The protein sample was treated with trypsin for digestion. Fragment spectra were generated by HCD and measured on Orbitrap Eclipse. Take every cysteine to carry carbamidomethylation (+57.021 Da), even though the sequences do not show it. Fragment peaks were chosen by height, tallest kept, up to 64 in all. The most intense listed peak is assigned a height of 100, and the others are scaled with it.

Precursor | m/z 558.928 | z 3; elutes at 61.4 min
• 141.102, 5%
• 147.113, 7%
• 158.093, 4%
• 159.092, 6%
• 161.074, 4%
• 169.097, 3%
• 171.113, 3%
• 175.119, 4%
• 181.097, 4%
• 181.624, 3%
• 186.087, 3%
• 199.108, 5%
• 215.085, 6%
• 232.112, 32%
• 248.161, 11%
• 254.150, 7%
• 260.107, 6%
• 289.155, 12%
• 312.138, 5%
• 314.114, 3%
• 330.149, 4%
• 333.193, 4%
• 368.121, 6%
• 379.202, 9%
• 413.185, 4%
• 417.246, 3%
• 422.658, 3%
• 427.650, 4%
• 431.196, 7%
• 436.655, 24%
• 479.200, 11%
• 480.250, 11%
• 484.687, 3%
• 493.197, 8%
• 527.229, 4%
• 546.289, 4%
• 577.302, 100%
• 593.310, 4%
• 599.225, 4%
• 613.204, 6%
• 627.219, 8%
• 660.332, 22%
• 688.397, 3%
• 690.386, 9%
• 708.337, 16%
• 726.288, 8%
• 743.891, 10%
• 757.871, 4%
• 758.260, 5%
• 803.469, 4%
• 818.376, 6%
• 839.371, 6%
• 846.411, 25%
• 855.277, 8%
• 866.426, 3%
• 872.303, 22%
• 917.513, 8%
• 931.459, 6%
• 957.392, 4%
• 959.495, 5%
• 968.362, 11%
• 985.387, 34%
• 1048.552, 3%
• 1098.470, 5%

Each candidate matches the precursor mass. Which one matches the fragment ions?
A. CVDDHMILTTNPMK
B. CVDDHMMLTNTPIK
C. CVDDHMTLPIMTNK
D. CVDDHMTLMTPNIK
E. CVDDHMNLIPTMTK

Pick E, CVDDHMNLIPTMTK. Count the b and y ions that match: 10 for A, 10 for B, 10 for C, 10 for D and 22 for E.

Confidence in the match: 99%
Peak identities: 577.30 [y5]; 985.39 [b8]; 232.11 [a2]; 436.66 [b7²⁺]; 872.30 [b7]; 708.34 [y12²⁺]; 289.16 [y5²⁺]; 480.25 [y4]; 968.36 [b8-NH3]; 248.16 [y2]; 690.39 [y6]; 379.20 [y3]; 917.51 [y8]; 493.20 [b8²⁺]; 855.28 [b7-NH3]; 627.22 [b5]; 147.11 [y1]; 431.20 [internal-PTMT]; 260.11 [b2]; 368.12 [internal-DDH]; 199.11 [internal-PT]; 1098.47 [b9]; 312.14 [internal-PTM-H2O]; 758.26 [b6]; 803.47 [y7]; 957.39 [a8]; 757.87 [y13²⁺]; 181.10 [y3-H2O²⁺]; 427.65 [b7-H2O²⁺]; 593.31 [y10²⁺]; 330.15 [internal-PTM]; 599.23 [a5]; 484.69 [b8-NH3²⁺]; 1048.55 [y9]; 314.11 [b5²⁺]; 171.11 [internal-PT-CO]